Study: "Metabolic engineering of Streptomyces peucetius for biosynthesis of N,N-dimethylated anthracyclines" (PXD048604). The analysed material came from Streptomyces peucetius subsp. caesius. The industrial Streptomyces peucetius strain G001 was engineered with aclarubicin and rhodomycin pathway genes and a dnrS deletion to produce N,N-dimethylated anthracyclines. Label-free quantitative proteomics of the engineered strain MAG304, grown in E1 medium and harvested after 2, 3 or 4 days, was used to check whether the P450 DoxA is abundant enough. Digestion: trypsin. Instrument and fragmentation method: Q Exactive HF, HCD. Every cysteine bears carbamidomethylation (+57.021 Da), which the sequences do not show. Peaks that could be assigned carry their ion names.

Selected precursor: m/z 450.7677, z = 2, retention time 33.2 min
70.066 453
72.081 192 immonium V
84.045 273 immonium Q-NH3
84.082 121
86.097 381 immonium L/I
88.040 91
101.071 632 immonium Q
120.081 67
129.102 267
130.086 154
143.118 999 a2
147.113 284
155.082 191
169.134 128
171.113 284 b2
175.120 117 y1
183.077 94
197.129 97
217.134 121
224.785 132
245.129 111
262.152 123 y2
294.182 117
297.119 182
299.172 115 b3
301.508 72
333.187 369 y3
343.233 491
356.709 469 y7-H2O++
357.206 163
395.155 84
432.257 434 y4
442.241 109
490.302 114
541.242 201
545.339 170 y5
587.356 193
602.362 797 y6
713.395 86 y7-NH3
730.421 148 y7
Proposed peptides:
1. GLQGLVASR 99%
Share of listed intensity explained: 58%
Bonds covered: 7 of 8
Taxon: Streptomyces peucetius